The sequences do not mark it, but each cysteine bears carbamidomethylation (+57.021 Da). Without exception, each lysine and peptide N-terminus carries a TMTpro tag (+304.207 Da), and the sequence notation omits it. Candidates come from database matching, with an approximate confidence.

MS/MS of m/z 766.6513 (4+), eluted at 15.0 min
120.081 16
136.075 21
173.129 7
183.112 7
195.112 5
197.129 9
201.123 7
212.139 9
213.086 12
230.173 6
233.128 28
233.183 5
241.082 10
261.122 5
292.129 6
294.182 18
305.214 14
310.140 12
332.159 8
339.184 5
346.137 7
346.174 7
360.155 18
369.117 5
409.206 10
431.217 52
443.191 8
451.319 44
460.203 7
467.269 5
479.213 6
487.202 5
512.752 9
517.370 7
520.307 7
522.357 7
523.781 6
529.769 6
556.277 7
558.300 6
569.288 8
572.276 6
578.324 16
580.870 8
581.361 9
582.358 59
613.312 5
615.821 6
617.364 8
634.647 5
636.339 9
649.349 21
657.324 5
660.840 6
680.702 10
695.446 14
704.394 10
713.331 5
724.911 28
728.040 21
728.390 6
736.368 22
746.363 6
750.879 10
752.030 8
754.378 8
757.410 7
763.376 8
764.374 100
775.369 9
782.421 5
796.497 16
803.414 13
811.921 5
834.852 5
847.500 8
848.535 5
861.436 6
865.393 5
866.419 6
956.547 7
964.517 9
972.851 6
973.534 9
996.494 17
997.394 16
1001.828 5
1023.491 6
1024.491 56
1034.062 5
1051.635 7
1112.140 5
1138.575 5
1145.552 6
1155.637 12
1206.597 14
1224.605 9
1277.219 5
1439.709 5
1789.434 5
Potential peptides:
1) SQEDPYLSIYDPPVPDFTIMK, probability 99%
Monoisotopic mass: 3062.5808 Da
Precursor error: -1.5 ppm
Explained intensity: 48%
Bond coverage: 13 of 20
Measured neutral mass: 3062.576 Da
Residues whose order the peaks leave open: S1-Q2, L7-S8, I9-Y10, P12-V14, P15-F17
Identified fragments: immonium F at 120.08; immonium Y at 136.08; internal PPV at 294.18; tag ion at 305.21; internal DPP at 310.14; internal PDF at 360.16; internal DPPV at 409.21; y_1 at 451.32; internal SIYD at 479.21; b_2 at 520.31; internal PVPDF at 556.28; y_7 2+ at 578.32; y_2 at 582.36; b_3 at 649.35; internal PVPDFT at 657.32; y_3 at 695.45; y_10 2+ at 724.91; b_4-H2O at 746.36; b_4 at 764.37; y_11 2+ at 782.42; y_4 at 796.50; b_5 at 861.44; a_6 at 996.49; b_6 at 1024.49; y_7 at 1155.64; b_8-H2O at 1206.60; b_8 at 1224.61

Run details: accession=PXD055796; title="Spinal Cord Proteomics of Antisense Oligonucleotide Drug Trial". The sample was obtained from Homo sapiens. Sample details: run type: fraction series; material: spinal cord tissue; extract: high-pH reversed-phase peptide fraction; fraction: 86. The digest was prepared with trypsin. Instrument: Orbitrap Astral (fragmentation by HCD).